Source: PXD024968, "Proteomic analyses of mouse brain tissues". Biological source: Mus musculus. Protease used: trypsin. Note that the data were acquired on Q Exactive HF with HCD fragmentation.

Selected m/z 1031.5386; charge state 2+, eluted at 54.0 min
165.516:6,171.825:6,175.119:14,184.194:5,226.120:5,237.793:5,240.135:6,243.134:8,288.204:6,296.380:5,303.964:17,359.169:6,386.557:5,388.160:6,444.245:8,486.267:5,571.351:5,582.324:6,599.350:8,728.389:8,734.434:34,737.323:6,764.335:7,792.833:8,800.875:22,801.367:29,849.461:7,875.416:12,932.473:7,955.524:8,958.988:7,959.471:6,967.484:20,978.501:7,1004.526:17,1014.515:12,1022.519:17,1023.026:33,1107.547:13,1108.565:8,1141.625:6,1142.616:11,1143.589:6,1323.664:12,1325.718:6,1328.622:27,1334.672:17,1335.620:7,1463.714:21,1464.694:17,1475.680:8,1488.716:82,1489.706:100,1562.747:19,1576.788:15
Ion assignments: {"b3-NH3": 240.135, "b5": 486.267, "b6-NH3": 582.324, "b6": 599.350, "b7": 728.389, "y6": 734.434, "y7": 849.461, "b9": 955.524, "y17-NH3²⁺": 958.988, "y17²⁺": 967.484, "y8": 978.501, "p-H2O²⁺": 1022.519, "p-NH3²⁺": 1023.026, "y9": 1107.547, "b12": 1328.622, "y11": 1334.672, "y12": 1463.714, "b13": 1475.680, "y13": 1576.788}
Matches:
  KAGTQIENIEEDFRNGLK	90%
Elemental formula: C88H144N26O31 | Error: +6.6 ppm | Explained intensity: 35% | Backbone bonds with an ion: 9 of 17 | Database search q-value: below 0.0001 | Residues the ladder does not order: A2-Q5, N8-I9, R14-K18